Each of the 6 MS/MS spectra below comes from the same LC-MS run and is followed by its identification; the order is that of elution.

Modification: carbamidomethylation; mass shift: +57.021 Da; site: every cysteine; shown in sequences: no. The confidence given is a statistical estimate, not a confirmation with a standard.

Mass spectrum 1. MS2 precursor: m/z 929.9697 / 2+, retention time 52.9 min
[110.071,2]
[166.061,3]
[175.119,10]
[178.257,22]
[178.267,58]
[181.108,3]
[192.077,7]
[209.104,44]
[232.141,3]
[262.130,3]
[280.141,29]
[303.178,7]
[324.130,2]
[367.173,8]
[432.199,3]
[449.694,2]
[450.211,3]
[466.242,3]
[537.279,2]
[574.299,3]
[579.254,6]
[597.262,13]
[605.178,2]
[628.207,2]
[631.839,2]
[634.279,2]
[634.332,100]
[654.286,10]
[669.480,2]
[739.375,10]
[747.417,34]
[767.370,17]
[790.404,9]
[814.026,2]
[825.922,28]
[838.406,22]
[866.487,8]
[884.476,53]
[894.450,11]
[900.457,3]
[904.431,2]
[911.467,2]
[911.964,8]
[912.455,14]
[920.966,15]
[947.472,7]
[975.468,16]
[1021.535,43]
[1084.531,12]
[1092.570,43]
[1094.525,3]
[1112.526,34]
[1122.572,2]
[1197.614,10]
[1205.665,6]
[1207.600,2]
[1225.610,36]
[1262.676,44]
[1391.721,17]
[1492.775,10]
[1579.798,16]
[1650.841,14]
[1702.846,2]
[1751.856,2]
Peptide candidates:
- AHASTEGLAHHLPAYAGR, 99%
Backbone bonds with an ion: 17 of 17
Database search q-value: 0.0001
Protein: Phosphoglycerate kinase (pgk, Q2K4I1)
Peak annotations: y6 = 634.332, y8 = 884.476, b2 = 209.104, y12 = 1262.676, y9 = 1021.535, y10 = 1092.570, b12 = 1225.610, y7 = 747.417, b11 = 1112.526, b3 = 280.141, y16++ = 825.922, b9 = 838.406, y13 = 1391.721, b8 = 767.370, y15 = 1579.798, b10 = 975.468, precursor-H2O++ = 920.966, y16 = 1650.841, b6 = 597.262, a11 = 1084.531, y17++ = 894.450, a8 = 739.375, y1 = 175.119, b7 = 654.286, a12 = 1197.614, y14 = 1492.775, y15++ = 790.404, b4 = 367.173, y3 = 303.178, a10 = 947.472, b6-H2O = 579.254, y11 = 1205.665, b5-H2O = 450.211, y4 = 466.242, a2 = 181.108, b3-H2O = 262.130, y2 = 232.141, y12++ = 631.839, y5 = 537.279, immonium H = 110.071, b12-H2O = 1207.600

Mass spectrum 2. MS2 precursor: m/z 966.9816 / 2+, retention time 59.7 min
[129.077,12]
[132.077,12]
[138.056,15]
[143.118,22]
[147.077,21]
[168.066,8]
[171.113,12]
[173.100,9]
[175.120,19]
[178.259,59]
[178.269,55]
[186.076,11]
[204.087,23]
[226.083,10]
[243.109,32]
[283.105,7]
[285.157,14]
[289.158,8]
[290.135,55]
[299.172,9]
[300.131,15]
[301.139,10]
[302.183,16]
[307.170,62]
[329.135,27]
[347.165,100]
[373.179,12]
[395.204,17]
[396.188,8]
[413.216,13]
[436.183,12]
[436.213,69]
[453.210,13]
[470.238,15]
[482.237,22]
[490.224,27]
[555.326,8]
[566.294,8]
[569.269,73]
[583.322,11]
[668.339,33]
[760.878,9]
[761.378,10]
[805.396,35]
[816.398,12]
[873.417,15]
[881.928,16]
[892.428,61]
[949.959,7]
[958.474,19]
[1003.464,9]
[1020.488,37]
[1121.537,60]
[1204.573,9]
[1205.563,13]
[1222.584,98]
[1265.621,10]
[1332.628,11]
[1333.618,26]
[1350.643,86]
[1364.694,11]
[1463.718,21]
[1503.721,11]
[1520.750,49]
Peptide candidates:
- GINQGLQTTQSHVSSGYR, 99%
Backbone bonds with an ion: 15 of 17
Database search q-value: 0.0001
Protein: Flagellin (flaCch2, Q2KCF0)
Peak annotations: y11 = 1222.584, y12 = 1350.643, y5 = 569.269, y8 = 892.428, y10 = 1121.537, y14 = 1520.750, y9 = 1020.488, y7 = 805.396, y6 = 668.339, int(NQ) = 243.109, y12-NH3 = 1333.618, a2 = 143.118, y4 = 482.237, y13 = 1463.718, precursor-NH3++ = 958.474, y1 = 175.120, y3 = 395.204, y16++ = 881.928, b5 = 470.238, int(NQG) = 300.131, y16-NH3++ = 873.417, b3 = 285.157, b5-NH3 = 453.210, b4 = 413.216, y11-NH3 = 1205.563, b2 = 171.113, y15-NH3++ = 816.398, y14-NH3 = 1503.721, b6 = 583.322, b13 = 1364.694, y12-H2O = 1332.628, y14++ isotope = 761.378, b12 = 1265.621, y9-NH3 = 1003.464, y11-H2O = 1204.573, y14++ = 760.878, int(QGL) = 299.172, b4-NH3 = 396.188, a6 = 555.326, b6-NH3 = 566.294

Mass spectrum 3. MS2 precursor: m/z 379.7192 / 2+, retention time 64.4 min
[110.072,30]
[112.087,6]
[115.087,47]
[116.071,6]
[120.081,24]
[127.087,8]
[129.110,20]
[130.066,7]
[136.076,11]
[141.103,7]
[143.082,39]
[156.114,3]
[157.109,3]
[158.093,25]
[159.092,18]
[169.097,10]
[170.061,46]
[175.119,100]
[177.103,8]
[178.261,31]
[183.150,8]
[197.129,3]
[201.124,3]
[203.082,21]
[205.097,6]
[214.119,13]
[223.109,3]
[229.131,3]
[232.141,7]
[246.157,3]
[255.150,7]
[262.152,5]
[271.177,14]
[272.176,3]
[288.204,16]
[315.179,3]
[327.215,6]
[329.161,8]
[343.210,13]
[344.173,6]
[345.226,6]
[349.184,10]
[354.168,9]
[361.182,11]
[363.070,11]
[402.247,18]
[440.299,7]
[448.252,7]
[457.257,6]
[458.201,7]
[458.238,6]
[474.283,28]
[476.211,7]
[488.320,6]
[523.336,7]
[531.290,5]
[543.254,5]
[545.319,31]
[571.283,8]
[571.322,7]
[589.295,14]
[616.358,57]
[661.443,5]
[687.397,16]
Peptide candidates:
- AAAAWLR, 99%
Backbone bonds with an ion: 6 of 6
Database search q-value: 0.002
Protein: Phosphatase protein (RHE_CH03063, Q2K5Q6)
Peak annotations: y1 = 175.119, y5 = 616.358, a2 = 115.087, b2 = 143.082, y4 = 545.319, y3 = 474.283, y1-NH3 = 158.093, immonium W = 159.092, y6 = 687.397, y2 = 288.204, y2-NH3 = 271.177, b3 = 214.119, int(AAW) = 329.161, immonium R-NH3 = 112.087, y3-NH3 = 457.257, y1-H2O = 157.109

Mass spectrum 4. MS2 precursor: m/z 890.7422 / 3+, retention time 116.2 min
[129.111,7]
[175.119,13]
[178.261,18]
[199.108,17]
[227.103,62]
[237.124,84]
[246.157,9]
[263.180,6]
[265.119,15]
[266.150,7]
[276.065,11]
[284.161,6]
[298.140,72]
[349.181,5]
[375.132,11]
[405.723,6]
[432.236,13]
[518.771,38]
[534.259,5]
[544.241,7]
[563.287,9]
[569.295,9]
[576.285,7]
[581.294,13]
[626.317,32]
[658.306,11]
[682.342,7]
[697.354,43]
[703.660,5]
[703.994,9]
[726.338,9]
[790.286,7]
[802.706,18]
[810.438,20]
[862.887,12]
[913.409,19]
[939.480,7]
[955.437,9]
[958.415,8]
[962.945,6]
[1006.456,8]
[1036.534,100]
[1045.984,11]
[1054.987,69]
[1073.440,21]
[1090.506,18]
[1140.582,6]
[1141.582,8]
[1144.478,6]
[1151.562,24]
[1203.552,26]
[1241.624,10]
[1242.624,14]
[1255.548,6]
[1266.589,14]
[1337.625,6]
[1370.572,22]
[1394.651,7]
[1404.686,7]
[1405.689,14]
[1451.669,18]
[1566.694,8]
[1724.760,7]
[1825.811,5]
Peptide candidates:
- TYPEAPSVTGTDGGADDPEIAGHWAR, 99%
Backbone bonds with an ion: 22 of 25
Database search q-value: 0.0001
Protein: Probable dioxygenase protein (RHE_CH00901, Q2KBS4)
Peak annotations: y9 = 1036.534, a2 = 237.124, int(PEA) = 298.140, y21++ = 1054.987, int(PE) = 227.103, y6 = 697.354, y9++ = 518.771, y5 = 626.317, y24++ = 1203.552, y10 = 1151.562, y7 = 810.438, y18++ = 913.409, y22++ = 1090.506, y14 = 1451.669, y24+++ = 802.706, int(PE-CO) = 199.108, b2 = 265.119, y11 = 1266.589, y1 = 175.119, y3 = 432.236, int(PEAPSV) = 581.294, y17++ = 862.887, y21-H2O++ = 1045.984, y4 = 569.295, y2 = 246.157, y14++ = 726.338, y15 = 1566.694, y20++ = 1006.456, y8 = 939.480, int(PSV-H2O) = 266.150, b5-H2O = 544.241, y17 = 1724.760, y10++ = 576.285, y13 = 1394.651, y7++ = 405.723, y12 = 1337.625, y19++ = 962.945, int(PSV) = 284.161, y18 = 1825.811, y6++ = 349.181

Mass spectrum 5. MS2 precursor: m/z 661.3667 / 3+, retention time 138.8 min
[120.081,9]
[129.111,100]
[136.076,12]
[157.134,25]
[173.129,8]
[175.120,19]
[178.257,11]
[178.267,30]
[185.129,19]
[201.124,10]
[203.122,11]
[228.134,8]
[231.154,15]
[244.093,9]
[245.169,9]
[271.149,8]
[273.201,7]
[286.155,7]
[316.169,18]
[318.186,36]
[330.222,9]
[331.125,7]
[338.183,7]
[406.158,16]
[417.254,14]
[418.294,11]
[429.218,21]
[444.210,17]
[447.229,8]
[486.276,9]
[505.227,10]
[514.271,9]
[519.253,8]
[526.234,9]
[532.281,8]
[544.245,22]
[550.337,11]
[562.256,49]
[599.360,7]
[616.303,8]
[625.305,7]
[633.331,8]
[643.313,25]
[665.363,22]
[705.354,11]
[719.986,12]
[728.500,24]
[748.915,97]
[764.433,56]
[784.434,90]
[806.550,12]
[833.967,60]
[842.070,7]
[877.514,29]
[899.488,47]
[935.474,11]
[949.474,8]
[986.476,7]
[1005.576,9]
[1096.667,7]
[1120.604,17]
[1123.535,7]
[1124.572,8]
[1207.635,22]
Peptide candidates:
- ALMVAPSDRENAIINVLR, 90%
Backbone bonds with an ion: 6 of 17
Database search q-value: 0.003
Protein: ATP-dependent RNA helicase protein (deaD, Q2K875)
Peak annotations: y13++ = 748.915, y14++ = 784.434, y15++ = 833.967, y16++ = 899.488, a2 = 157.134, b2 = 185.129, y1 = 175.120, b3 = 316.169, b5 = 486.276, y10++ = 599.360

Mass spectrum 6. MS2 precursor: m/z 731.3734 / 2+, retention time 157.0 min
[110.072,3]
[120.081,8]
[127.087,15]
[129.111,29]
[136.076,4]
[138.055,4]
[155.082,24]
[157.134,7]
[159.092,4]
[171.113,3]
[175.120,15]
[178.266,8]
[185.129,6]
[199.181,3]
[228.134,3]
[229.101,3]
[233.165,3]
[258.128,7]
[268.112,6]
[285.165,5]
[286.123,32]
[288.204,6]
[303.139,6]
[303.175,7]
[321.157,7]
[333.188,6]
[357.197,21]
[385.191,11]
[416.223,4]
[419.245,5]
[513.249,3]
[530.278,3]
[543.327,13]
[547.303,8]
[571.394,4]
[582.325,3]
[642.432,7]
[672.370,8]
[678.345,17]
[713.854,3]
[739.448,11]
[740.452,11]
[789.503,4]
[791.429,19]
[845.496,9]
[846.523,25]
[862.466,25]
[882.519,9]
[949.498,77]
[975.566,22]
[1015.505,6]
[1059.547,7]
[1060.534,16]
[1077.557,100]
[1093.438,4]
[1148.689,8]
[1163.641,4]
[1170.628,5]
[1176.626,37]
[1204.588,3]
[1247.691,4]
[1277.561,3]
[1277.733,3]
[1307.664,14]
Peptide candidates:
- GPMVQSALMQMLR, 99%
Backbone bonds with an ion: 11 of 12
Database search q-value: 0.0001
Protein: Iron-sulfur cluster carrier protein (RHE_CH00859, Q2KBW6)
Peak annotations: y9 = 1077.557, y8 = 949.498, y10 = 1176.626, b3 = 286.123, y7 = 862.466, b2 = 155.082, a4 = 357.197, y6 = 791.429, y5 = 678.345, y9-NH3 = 1060.534, a2 = 127.087, y1 = 175.120, y11 = 1307.664, b4 = 385.191, y4 = 547.303, a3 = 258.128, int(AL-CO) = 157.134, y9-H2O = 1059.547, int(AL) = 185.129, y2 = 288.204, b3-H2O = 268.112, y3 = 419.245, y4-NH3 = 530.278, int(PM) = 229.101, b5 = 513.249, int(VQ) = 228.134

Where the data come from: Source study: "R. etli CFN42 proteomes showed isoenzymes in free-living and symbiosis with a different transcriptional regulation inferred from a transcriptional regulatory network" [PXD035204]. Biological source: Rhizobium etli CFN 42. Sample details: strain: CFN42; material: free-living cells; setting: free-living culture; time: 6 h growth; medium: minimal medium with ammonium chloride and succinate. Proteins were digested with trypsin. Acquired on LTQ with HCD.